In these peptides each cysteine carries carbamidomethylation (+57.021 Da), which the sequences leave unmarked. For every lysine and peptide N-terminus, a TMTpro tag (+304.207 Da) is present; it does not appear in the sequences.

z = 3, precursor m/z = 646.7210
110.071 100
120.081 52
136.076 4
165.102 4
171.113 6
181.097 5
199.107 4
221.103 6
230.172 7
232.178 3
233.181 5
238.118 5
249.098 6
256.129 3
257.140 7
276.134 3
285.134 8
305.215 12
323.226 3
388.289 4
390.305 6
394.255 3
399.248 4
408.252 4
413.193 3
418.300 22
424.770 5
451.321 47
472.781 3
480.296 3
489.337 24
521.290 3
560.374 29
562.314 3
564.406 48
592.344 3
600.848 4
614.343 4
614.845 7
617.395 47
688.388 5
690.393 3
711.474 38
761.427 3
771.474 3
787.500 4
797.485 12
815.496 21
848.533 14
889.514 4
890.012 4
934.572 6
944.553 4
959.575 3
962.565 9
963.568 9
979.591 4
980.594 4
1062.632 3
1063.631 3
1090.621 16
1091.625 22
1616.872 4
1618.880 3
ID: LAAGPTFQHFLK - very strong
Chemical formula: C80[13C]14H146N18[15N]4O21
Share of listed intensity explained: 81%
Bond coverage: 10 of 11
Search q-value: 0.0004
Protein: Mitochondrial tRNA methylthiotransferase CDK5RAP1 (CDK5RAP1, Q96SZ6)
Species: Homo sapiens
Measured neutral mass: 1937.141 Da
Stretches of unproven order: P5-T6
Peaks accounted for: [(451.321, "y1"), (564.406, "y2"), (711.474, "y3"), (848.533, "y4"), (424.770, "y4^2+"), (418.300, "b1"), (489.337, "b2"), (560.374, "b3"), (617.395, "b4"), (815.496, "b6"), (962.565, "b7"), (1090.621, "b8"), (614.343, "b9^2+"), (797.485, "b6-18"), (944.553, "b7-18"), (390.305, "a1"), (787.500, "a6"), (934.572, "a7"), (1062.632, "a8"), (171.113, "internal-PT-28"), (181.097, "internal-PT-18"), (199.107, "internal-PT"), (238.118, "internal-GPT-18"), (256.129, "internal-GPT"), (257.140, "internal-HF-28"), (276.134, "internal-FQ"), (285.134, "internal-HF"), (413.193, "internal-FQH"), (110.071, "Imm-H"), (120.081, "Imm-F"), (305.215, "tag ion"), (963.568, "b7 iso1"), (1063.631, "a8 iso1")]

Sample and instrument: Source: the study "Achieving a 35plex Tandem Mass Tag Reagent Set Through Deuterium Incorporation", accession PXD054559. The sample originates from Homo sapiens. Conditions of this sample: material: cells. Digestion was done with trypsin. Fragmentation was done with HCD.